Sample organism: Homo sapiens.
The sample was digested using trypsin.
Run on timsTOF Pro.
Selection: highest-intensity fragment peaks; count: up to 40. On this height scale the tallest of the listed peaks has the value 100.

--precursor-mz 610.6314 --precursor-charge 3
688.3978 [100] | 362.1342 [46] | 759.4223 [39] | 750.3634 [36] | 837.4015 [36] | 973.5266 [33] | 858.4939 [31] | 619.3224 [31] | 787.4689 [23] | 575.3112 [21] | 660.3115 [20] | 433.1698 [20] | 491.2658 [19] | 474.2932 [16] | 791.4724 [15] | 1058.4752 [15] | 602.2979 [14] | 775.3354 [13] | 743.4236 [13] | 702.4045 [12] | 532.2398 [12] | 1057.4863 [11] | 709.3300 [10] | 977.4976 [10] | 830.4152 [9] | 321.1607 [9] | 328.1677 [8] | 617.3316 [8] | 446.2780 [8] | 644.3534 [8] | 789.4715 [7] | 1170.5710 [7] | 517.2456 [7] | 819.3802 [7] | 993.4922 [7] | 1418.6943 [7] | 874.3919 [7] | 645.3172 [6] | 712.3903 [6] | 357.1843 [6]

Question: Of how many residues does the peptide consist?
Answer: It contains 16 residues.

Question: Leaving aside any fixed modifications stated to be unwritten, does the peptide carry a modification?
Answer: Yes, it bears propionamide on C15.

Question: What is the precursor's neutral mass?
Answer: Take the m/z, subtract 1.00728, multiply what remains by 3, and you get 1828.872 Da.

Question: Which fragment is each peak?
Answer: 321.1607 y2+, 491.2658 y4+, 602.2979 y5-NH3+, 619.3224 y5+, 660.3115 b6+, 750.3634 y6+, 819.3802 y7-H2O+, 830.4152 b8+, 837.4015 y7+, 993.4922 b9+, 1057.4863 y9+, 1170.5710 y10+, 1418.6943 y12+

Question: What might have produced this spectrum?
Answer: GWAPTFLGYSMQGLC[Propionamide]K
Probability: 99%
Close rivals: none found
Probably co-isolated: MSINAEEVVVGDLVEVK [z=3] - 474.2932 y4+, 517.2456 b5+, 702.4045 y6+, 775.3354 b7+, 858.4939 y8+